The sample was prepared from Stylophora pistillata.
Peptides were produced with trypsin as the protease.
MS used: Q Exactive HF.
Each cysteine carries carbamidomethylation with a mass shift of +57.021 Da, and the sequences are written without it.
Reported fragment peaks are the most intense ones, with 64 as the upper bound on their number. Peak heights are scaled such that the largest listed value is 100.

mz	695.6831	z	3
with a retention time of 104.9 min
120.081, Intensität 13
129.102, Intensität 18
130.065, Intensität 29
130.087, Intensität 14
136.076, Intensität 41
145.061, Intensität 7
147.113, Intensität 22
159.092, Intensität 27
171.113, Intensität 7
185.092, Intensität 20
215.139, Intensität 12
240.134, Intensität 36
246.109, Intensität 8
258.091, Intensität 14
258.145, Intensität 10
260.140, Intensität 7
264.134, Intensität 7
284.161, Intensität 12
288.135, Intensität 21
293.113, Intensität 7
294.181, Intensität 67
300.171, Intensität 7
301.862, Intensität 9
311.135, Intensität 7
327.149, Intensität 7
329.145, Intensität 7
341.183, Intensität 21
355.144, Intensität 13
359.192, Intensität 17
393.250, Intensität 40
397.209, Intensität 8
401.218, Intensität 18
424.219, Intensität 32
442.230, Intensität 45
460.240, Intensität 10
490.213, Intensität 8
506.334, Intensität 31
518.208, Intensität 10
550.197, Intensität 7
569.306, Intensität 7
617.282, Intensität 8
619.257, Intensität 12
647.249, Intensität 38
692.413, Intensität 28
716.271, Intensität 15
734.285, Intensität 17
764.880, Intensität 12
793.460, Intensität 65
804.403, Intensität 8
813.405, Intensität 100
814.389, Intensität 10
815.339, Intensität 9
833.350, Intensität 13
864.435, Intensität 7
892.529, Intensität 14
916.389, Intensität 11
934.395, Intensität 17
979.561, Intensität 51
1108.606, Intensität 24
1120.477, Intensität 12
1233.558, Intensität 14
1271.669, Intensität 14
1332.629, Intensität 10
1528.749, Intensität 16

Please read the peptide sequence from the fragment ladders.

Neutral precursor mass: 2084.027 Da, from m/z 695.6831 at charge 3+.

Starting from water plus a proton (19.018), the y series reads from the C-terminus:
y1 147.113: +128.095 = K
y2 294.181: +147.068 = F
y3 393.250: +99.069 = V
y4 506.334: +113.084 = L/I
y5 692.413: +186.079 = W
y6 793.460: +101.047 = T
y7 892.529: +99.069 = V
y8 979.561: +87.032 = S
y9 1108.606: +129.045 = E
y10 1271.669: +163.063 = Y
y12 1528.749: +257.080 = a gap that fits C(+57.02) + P (order open)
Subtract the last y ion from the whole peptide (MH+): 556.29 = residues left unassigned

b-ion ladder, read starting at the N-terminus, from a single proton (1.007):
b2 145.061: +144.054 = a gap that fits G + S (order open)
b3 258.145: +113.084 = L/I
b4 359.192: +101.047 = T
b5 460.240: +101.048 = T

Between the cleavages of b 460.240 and y 1528.749, by the precursor mass: 97.05 = P

These steps get as far as [144.054 Da]LTTP[257.080 Da]YESVTWLVFK, leaving the gaps open. Mass does not tell L from I, so L stands for either.

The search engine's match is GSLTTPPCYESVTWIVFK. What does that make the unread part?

The gap of 144.054 is GS, calculated 144.053.
The gap of 257.080 is PC[+57.0215], calculated 257.083.
Total: 2084.029 Da calculated, 2084.027 Da from the precursor.

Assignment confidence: 0.99
Assignments: 120.081 immonium F, 129.102 y1-18, 130.087 y1-17, 136.076 immonium Y, 145.061 b2, 147.113 y1, 159.092 immonium W, 215.139 LT internal, 240.134 b3-18, 258.091 PC internal, 258.145 b3, 260.140 TW-28 internal, 288.135 TW internal, 293.113 YE internal, 294.181 y2, 300.171 WI internal, 341.183 b4-18, 355.144 PPC internal, 359.192 b4, 393.250 y3, 397.209 TTPP internal, 401.218 TWI internal, 442.230 b5-18, 460.240 b5, 506.334 y4, 518.208 PPCY internal, 550.197 PCYE internal, 647.249 PPCYE internal, 692.413 y5, 734.285 PPCYES internal, 764.880 y12^2+, 793.460 y6, 804.403 y13-18^2+, 813.405 y13^2+, 892.529 y7, 979.561 y8, 1108.606 y9, 1271.669 y10, 1528.749 y12